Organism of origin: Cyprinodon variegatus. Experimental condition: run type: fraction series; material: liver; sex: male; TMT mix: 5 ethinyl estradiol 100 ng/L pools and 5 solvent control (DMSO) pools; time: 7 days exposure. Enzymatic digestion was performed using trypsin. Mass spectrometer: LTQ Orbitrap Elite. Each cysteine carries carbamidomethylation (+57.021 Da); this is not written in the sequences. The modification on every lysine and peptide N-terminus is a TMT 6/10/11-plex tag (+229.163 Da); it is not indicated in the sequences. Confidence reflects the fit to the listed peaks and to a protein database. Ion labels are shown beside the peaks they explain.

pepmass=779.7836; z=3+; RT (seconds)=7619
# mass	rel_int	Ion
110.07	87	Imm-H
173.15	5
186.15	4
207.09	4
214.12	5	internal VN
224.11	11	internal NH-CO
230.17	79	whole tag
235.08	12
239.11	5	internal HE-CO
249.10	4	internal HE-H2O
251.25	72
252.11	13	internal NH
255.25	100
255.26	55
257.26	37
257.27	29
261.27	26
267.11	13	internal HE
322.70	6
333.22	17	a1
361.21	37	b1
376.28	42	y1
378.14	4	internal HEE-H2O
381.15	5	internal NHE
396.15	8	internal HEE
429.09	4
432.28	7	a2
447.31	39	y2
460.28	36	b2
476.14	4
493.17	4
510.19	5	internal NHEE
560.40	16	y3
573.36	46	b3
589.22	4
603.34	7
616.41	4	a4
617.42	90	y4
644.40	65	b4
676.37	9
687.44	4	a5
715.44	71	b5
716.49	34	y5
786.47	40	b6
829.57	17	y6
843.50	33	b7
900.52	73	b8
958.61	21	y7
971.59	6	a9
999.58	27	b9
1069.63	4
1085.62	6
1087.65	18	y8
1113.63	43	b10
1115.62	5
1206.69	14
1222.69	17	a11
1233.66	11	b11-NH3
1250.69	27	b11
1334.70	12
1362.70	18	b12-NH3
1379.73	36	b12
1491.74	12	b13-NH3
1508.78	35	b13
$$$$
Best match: MVLAAAGGVNHEELVGLAK
Confidence: 0.99
Mods: only the fixed ones
Elemental formula: C98[13C]8H179N25[15N]2O29S
Share of listed intensity explained: 74%
Cleavages seen: 18 of 18
Protein: Mitochondrial-processing peptidase subunit beta (A0A3Q2CQY4)
Position in protein: 227-245
Protein's organism: Cyprinodon variegatus
Precursor neutral mass: 2336.329 Da
Residues the ladder does not order: none